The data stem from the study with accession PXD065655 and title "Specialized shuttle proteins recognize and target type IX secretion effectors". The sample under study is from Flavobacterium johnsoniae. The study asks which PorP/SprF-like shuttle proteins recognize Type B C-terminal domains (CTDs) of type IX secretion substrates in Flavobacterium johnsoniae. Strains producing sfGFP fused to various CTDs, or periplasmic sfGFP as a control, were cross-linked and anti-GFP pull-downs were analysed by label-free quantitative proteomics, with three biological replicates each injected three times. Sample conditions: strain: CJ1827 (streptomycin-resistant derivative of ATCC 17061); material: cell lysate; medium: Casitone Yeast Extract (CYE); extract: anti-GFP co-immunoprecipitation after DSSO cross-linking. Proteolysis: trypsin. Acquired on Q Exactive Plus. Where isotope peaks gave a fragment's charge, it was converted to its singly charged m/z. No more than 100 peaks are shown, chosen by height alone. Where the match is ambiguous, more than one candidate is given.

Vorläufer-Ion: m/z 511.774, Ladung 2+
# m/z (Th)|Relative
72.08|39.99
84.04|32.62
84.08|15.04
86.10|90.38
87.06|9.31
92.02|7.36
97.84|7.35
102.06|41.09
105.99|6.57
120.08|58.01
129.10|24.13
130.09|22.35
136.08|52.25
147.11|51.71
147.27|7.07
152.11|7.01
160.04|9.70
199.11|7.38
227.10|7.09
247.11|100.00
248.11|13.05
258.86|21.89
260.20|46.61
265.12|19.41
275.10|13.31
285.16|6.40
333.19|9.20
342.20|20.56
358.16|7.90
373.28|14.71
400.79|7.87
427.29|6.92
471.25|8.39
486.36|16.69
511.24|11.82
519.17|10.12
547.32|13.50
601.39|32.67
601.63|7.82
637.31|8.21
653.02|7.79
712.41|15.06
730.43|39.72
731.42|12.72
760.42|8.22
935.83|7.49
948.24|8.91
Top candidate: EYEDLLLK - 99%
Modified residues: none
Molecular formula: C47H75N9O16
Calculated monoisotopic mass: 1021.5332 Da
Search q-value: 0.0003
Taxon: Flavobacterium johnsoniae
Assignments: 84.04 is imm. E-H2O, 84.08 is imm. K-NH3, 86.10 is imm. L/I, 102.06 is a1+, 129.10 is y1-H2O+, 130.09 is y1-NH3+, 136.08 is imm. Y, 147.11 is y1+, 260.20 is y2+, 265.12 is a2+, 275.10 is b2-H2O+, 342.20 is int. DLL, 358.16 is int. EDL, 373.28 is y3+, 471.25 is int. EDLL, 486.36 is y4+, 519.17 is b4-H2O+, 601.39 is y5+, 712.41 is y6-H2O+, 730.43 is y6+